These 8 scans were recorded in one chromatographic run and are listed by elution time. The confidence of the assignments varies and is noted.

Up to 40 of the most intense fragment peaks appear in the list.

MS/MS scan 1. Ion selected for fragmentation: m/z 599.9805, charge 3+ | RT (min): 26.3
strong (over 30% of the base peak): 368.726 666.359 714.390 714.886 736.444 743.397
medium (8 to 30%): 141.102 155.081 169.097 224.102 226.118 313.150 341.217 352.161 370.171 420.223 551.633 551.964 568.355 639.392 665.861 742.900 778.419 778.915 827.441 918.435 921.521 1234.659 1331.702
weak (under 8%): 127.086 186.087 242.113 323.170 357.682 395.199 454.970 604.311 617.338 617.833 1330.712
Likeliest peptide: GSPAGPPPSQ[+0.9840]GQPAARPPK (confidence 80%); GSPAGPPPSQGQPAARPPK at M+1 (confidence 10%); GSPAGPPPSQGQ[+0.9840]PAARPPK (confidence 5%)
Taxon: Homo sapiens
Fragment matches, assuming the first:
* 341.22 = y3+ +PPK
* 568.36 = y5+ +AR
* 639.39 = y6+ +A
* 736.44 = y7+ +P
* 368.73 = y7++
* 921.52 = y9+ +GQ
* 1234.66 = y12+ +PSQ[+0.9840]
* 617.83 = y12++
* 1331.70 = y13+ +P
* 666.36 = y13++
* 714.89 = y14++ +P
* 743.40 = y15++ +G
* 778.92 = y16++ +A
* 827.44 = y17++ +P
* 551.96 = y17+++
* 242.11 = b3+ +GSP
* 313.15 = b4+ +A
* 370.17 = b5+ +G
* 224.10 = b3-H2O+
* 352.16 = b5-H2O+
* 127.09 = int(GP-CO)
* 141.10 = int(PA-CO)
* 155.08 = int(GP)
* 169.10 = int(PA)
* 186.09 = int(GQ)
* 226.12 = int(QP)
* 323.17 = int(PAGP)
* 420.22 = int(PAGPP)

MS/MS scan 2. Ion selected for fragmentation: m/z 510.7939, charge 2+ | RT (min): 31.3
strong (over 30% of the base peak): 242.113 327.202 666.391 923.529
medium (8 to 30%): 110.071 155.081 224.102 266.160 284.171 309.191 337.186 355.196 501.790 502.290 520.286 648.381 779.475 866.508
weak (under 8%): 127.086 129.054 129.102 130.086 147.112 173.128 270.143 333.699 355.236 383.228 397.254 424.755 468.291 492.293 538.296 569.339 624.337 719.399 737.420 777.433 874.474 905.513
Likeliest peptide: PGSLPTALHK (confidence 99%)
Elemental formula: C46H77N13O13
Theoretical neutral mass: 1019.5764 Da
Taxon: Homo sapiens
Fragment matches:
* 147.11 = y1+ +K
* 284.17 = y2+ +H
* 397.25 = y3+ +L
* 468.29 = y4+ +A
* 569.34 = y5+ +T
* 666.39 = y6+ +P
* 333.70 = y6++
* 779.48 = y7+ +L
* 866.51 = y8+ +S
* 923.53 = y9+ +G
* 155.08 = b2+ +PG
* 242.11 = b3+ +S
* 355.20 = b4+ +L
* 624.34 = b7+ +PTA
* 737.42 = b8+ +L
* 874.47 = b9+ +H
* 129.10 = y1-H2O+
* 130.09 = y1-NH3+
* 266.16 = y2-H2O+
* 648.38 = y6-H2O+
* 424.76 = y8-H2O++
* 905.51 = y9-H2O+
* 224.10 = b3-H2O+
* 337.19 = b4-H2O+
* 127.09 = a2+
* 327.20 = a4+
* 501.79 = p-H2O++
* 270.14 = int(PTA)
* 383.23 = int(LPTA)
* 520.29 = int(PTALH)
* 110.07 = imm. H
* 502.29 = p-H2O++ M+1

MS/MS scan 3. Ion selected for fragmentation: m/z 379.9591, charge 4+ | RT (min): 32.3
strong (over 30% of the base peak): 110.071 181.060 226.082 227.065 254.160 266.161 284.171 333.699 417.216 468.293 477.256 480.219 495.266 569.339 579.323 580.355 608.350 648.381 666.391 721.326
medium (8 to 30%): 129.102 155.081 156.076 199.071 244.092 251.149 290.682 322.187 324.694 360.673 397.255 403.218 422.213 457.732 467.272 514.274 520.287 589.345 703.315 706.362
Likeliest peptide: QDPRPGSLPTALHK (confidence 90%)
Elemental formula: C66H109N21O20
Theoretical neutral mass: 1515.8158 Da
Taxon: Homo sapiens
Fragment matches:
* 284.17 = y2+ +HK
* 397.26 = y3+ +L
* 468.29 = y4+ +A
* 569.34 = y5+ +T
* 666.39 = y6+ +P
* 333.70 = y6++
* 244.09 = b2+ +QD
* 129.10 = y1-H2O+
* 266.16 = y2-H2O+
* 648.38 = y6-H2O+
* 324.69 = y6-H2O++
* 226.08 = b2-H2O+
* 227.07 = b2-NH3+
* 480.22 = b4-NH3+
* 721.33 = b7-NH3+
* 360.67 = b7-H2O++
* 417.22 = b8-H2O++
* 155.08 = int(PG)
* 251.15 = int(LH)
* 254.16 = int(PR)
* 322.19 = int(ALH)
* 495.27 = int(PRPGS)
* 520.29 = int(PTALH)
* 608.35 = int(PRPGSL)
* 110.07 = imm. H

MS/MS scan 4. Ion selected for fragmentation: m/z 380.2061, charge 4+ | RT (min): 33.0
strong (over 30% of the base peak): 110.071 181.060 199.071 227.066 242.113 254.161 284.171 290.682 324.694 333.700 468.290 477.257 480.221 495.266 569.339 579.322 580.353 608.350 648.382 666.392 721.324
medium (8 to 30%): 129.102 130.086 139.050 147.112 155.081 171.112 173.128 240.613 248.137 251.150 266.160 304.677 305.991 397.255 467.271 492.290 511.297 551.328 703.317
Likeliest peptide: Q[+0.9840]DPRPGSLPTALHK (confidence 90%)
Elemental formula: C66H108N20O21
Theoretical neutral mass: 1516.7998 Da
Taxon: Homo sapiens
Fragment matches:
* 147.11 = y1+ +K
* 284.17 = y2+ +H
* 397.26 = y3+ +L
* 468.29 = y4+ +A
* 569.34 = y5+ +T
* 666.39 = y6+ +P
* 333.70 = y6++
* 129.10 = y1-H2O+
* 130.09 = y1-NH3+
* 266.16 = y2-H2O+
* 551.33 = y5-H2O+
* 648.38 = y6-H2O+
* 324.69 = y6-H2O++
* 227.07 = b2-H2O+
* 480.22 = b4-H2O+
* 240.61 = b4-H2O++
* 721.32 = b7-H2O+
* 155.08 = int(PG)
* 242.11 = int(PGS)
* 251.15 = int(LH)
* 254.16 = int(PR)
* 495.27 = int(PRPGS)
* 608.35 = int(PRPGSL)
* 110.07 = imm. H

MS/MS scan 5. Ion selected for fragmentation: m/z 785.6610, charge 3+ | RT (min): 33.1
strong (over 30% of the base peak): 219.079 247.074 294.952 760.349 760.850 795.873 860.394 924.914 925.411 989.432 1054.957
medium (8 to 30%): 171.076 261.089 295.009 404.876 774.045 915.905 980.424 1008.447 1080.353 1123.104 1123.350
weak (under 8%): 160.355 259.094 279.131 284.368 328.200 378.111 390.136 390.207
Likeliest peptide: DMMEEEAPEERESTEATQSR (confidence 90%)
Elemental formula: C91H147N27O42S2
Theoretical neutral mass: 2353.9638 Da
Taxon: Homo sapiens
Fragment matches:
* 390.21 = y3+ +QSR
* 1008.45 = y9+
* 760.35 = y13++
* 795.87 = y14++ +A
* 860.39 = y15++ +E
* 924.91 = y16++ +E
* 989.43 = y17++ +E
* 1054.96 = y18++ +M
* 247.07 = b2+ +DM
* 378.11 = b3+ +M
* 915.91 = y16-H2O++
* 980.42 = y17-H2O++
* 219.08 = a2+
* 259.09 = int(EE)
* 261.09 = int(ME)
* 760.85 = y13++ M+1
* 925.41 = y16++ M+1

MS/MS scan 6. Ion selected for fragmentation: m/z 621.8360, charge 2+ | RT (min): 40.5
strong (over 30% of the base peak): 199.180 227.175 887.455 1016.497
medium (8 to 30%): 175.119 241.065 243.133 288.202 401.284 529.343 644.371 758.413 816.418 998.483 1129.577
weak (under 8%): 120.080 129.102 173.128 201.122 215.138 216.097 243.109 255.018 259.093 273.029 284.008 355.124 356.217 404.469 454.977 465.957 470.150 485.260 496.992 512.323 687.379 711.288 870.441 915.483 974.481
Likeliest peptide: LLEENDQLIR (confidence 99%)
Elemental formula: C53H91N15O19
Theoretical neutral mass: 1241.6616 Da
Taxon: Homo sapiens
Fragment matches:
* 175.12 = y1+ +R
* 288.20 = y2+ +I
* 401.28 = y3+ +L
* 529.34 = y4+ +Q
* 644.37 = y5+ +D
* 758.41 = y6+ +N
* 887.46 = y7+ +E
* 1016.50 = y8+ +E
* 1129.58 = y9+ +L
* 227.18 = b2+ +LL
* 356.22 = b3+ +E
* 485.26 = b4+ +E
* 998.48 = y8-H2O+
* 199.18 = a2+
* 215.14 = int(LE-CO)
* 243.13 = int(LE)
* 259.09 = int(EE)

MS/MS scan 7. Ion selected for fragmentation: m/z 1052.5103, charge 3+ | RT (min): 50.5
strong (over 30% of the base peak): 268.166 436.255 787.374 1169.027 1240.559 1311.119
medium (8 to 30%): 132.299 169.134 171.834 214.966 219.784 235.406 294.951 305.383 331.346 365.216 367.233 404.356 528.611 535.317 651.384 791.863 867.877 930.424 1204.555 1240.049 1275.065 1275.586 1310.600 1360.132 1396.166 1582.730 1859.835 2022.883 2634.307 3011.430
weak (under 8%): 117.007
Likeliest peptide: PAPVAVAAAATAAAYGGYPTAHTATDYGYTQ[+0.9840]R (confidence 90%)
Elemental formula: C141H207N37O46
Theoretical neutral mass: 3154.4996 Da
Taxon: Homo sapiens
Fragment matches:
* 1582.73 = y14+
* 791.86 = y14++
* 1859.84 = y17+ +GGY
* 930.42 = y17++
* 2022.88 = y18+ +Y
* 1169.03 = y22++
* 1204.56 = y23++ +A
* 1240.05 = y24++ +A
* 1275.59 = y25++ +A
* 1311.12 = y26++ +A
* 1396.17 = y28++ +AV
* 365.22 = b4+
* 436.26 = b5+ +A
* 535.32 = b6+ +V
* 268.17 = int(APV)
* 367.23 = int(PVAV)
* 1240.56 = y24++ M+1

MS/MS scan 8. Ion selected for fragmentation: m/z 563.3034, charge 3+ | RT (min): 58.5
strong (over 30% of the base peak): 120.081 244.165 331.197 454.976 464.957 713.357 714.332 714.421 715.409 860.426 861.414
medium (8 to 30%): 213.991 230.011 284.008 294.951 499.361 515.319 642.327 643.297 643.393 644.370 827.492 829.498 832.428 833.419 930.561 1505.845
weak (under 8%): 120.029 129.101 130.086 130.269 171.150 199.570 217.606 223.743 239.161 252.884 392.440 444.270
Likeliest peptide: RQ[+0.9840]ELDAFLAQALSPK (confidence 95%)
Elemental formula: C75H122N20O24
Theoretical neutral mass: 1686.8941 Da
Taxon: Homo sapiens
Fragment matches:
* 244.17 = y2+ +PK
* 331.20 = y3+ +S
* 515.32 = y5+ +AL
* 714.42 = y7+ +AQ
* 827.49 = y8+ +L
* 643.30 = b5+
* 714.33 = b6+ +A
* 861.41 = b7+ +F
* 129.10 = y1-H2O+
* 130.09 = y1-NH3+
* 833.42 = a7+
* 120.08 = imm. F

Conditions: Sample source (organism): Homo sapiens. Peptides were produced with trypsin as the protease. Acquired with HCD fragmentation.